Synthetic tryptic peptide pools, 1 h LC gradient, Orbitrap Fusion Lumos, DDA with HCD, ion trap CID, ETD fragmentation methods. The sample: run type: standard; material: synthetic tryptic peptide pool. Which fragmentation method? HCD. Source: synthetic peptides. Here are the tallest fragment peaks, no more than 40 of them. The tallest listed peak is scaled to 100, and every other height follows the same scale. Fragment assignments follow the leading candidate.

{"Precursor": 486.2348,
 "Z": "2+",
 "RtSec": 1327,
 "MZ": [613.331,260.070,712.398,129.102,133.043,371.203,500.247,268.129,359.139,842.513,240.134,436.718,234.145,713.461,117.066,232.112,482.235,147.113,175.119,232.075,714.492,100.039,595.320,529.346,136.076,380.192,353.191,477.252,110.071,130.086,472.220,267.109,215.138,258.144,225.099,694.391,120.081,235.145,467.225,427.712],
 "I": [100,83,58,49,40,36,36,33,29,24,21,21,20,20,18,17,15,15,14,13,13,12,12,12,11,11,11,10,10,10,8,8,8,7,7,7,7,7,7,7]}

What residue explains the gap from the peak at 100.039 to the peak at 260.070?
The residue matching the gap of 160.031 is cysteine (C) with carbamidomethylation, residue mass 160.031.

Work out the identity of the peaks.
| m/z | ion |
|---|---|
| 147.113 | y1 |
| 234.145 | y2 |
| 371.203 | y3 |
| 500.247 | y4 |
| 613.331 | y5 |
| 712.398 | y6 |
| 436.718 | y7²⁺ |
| 100.039 | b1 |
| 260.070 | b2 |
| 359.139 | b3 |
| 472.220 | b4 |
| 129.102 | y1-H2O |
| 130.086 | y1-NH3 |
| 353.191 | y3-H2O |
| 482.235 | y4-H2O |
| 595.320 | y5-H2O |
| 694.391 | y6-H2O |
| 427.712 | y7-H2O²⁺ |
| 232.075 | a2 |
| 225.099 | internal HS |
| 267.109 | internal EH |
| 380.192 | internal LEH |
| 467.225 | internal LEHS |
| 110.071 | Imm-H |
| 133.043 | Imm-C(cam) |

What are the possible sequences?
(ac)-GC(cam)VLEHSK
Assignment confidence: fairly confident, 90%

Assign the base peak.
mz=613.331; ion=y5; description=the last 5 residues (LEHSK), charge 1+